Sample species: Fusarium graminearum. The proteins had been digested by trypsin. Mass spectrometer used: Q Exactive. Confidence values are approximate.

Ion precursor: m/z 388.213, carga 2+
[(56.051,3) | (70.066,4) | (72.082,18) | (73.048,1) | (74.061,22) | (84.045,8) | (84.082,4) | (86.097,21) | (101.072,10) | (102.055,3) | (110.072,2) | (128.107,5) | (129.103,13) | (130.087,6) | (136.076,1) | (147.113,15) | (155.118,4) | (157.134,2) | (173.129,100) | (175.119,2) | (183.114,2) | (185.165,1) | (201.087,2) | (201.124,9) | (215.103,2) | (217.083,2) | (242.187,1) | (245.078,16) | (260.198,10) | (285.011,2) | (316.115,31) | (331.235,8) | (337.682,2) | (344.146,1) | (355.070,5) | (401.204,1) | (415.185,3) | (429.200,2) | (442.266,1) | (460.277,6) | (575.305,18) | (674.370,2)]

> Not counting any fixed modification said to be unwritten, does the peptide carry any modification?
No modifications to list.

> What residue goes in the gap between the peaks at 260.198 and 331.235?
Observed difference: 71.037. Matching residue: alanine (A). Residue mass: 71.037.

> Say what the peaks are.
173.129: a(2), 316.115: int(DEA), 74.061: a(1), 86.097: immonium L/I, 72.082: immonium V, 575.305: y(5), 245.078: int(DE), 147.113: y(1), 129.103: y(1)-H2O, 260.198: y(2), 201.124: b(2), 84.045: immonium E-H2O, 331.235: y(3), 460.277: y(4), 130.087: y(1)-NH3, 84.082: immonium K-NH3, 415.185: int(VDEA), 102.055: immonium E, 215.103: int(VD), 217.083: int(DE-CO), 674.370: y(6), 201.087: int(EA), 429.200: int(DEAI), 183.114: b(2)-H2O, 344.146: int(VDE), 442.266: y(4)-H2O, 242.187: y(2)-H2O

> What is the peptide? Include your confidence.
TVDEAIK (confident, 98%)

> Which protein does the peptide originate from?
Uncharacterized protein (FUG_LOCUS421355, A0A2H3HCL8, Gibberella zeae), residues 125 to 131 (other genes whose proteins hold it: 1).

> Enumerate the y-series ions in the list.
y1, y2, y3, y4, y5 and y6.

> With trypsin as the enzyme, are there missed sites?
No missed cleavages.